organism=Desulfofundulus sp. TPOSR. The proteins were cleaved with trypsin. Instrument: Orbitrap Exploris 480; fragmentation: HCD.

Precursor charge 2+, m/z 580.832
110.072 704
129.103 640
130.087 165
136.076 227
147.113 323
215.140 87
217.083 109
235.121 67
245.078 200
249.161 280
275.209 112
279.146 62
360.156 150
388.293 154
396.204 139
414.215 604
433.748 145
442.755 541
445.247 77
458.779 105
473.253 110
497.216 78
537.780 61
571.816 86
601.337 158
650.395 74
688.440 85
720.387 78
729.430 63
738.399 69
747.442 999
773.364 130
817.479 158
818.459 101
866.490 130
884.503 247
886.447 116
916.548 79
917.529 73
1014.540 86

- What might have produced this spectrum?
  {"YIHPFDLKK": "99%"}

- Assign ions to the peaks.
  147.113	y1
275.209	y2
388.293	y3
650.395	y5
747.442	y6
884.503	y7
442.755	y7(2+)
414.215	b3
773.364	b6
886.447	b7
1014.540	b8
129.103	y1-18
130.087	y1-17
729.430	y6-18
866.490	y7-18
433.748	y7-18(2+)
396.204	b3-18
249.161	a2
235.121	internal HP
360.156	internal PFD
497.216	internal HPFD
601.337	internal PFDLK
110.072	imm. H
136.076	imm. Y

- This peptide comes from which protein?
  Glyoxylase, beta-lactamase superfamily II (SAMN02745219_03428, A0A1M6MG75, Desulfofundulus thermosubterraneus), residues 86 to 94.

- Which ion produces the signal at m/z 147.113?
  m/z 147.113 is due to y1, that is, the last residue (K), charge 1+.

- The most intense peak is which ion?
  Ion y6 is the peak at m/z 747.442: the last 6 residues (PFDLKK), charge 1+.